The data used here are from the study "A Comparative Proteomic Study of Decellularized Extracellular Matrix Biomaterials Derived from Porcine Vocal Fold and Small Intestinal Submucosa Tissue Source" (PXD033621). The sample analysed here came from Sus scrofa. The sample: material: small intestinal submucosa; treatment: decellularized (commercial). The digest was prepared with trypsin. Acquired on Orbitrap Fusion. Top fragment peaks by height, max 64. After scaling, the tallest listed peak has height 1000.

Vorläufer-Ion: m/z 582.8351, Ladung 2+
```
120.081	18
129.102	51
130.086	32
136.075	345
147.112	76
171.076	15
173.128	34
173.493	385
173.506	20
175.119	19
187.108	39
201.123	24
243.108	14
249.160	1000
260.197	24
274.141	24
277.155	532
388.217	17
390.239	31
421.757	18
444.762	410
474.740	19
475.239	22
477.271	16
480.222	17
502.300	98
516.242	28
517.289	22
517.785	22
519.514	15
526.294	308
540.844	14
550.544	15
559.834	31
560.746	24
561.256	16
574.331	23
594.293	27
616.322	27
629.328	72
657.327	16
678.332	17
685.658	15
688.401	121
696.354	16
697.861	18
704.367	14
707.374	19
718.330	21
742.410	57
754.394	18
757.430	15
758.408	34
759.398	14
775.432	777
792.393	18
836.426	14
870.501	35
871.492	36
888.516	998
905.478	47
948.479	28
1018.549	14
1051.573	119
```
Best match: LYLSK(+58.01)NQLK, likely, 75%
Observed mass: 1163.656 Da
Identified fragments: y1-H2O (129.102), y1-NH3 (130.086), imm. Y (136.075), y1 (147.112), LS-CO internal (173.128), LS internal (201.123), NQ internal (243.108), a2 (249.160), y2 (260.197), SK(+58.01) internal (274.141), b2 (277.155), y6++ (388.217), b3 (390.239), y7++ (444.762), b4 (477.271), y4 (502.300), SK(+58.01)NQ internal (516.242), y8-H2O++ (517.289), y8-NH3++ (517.785), y8++ (526.294), y5 (688.401), y6-NH3 (758.408), b6-H2O (759.398), y6 (775.432), y7-H2O (870.501), y7-NH3 (871.492), y7 (888.516), b7 (905.478), b8 (1018.549), y8 (1051.573)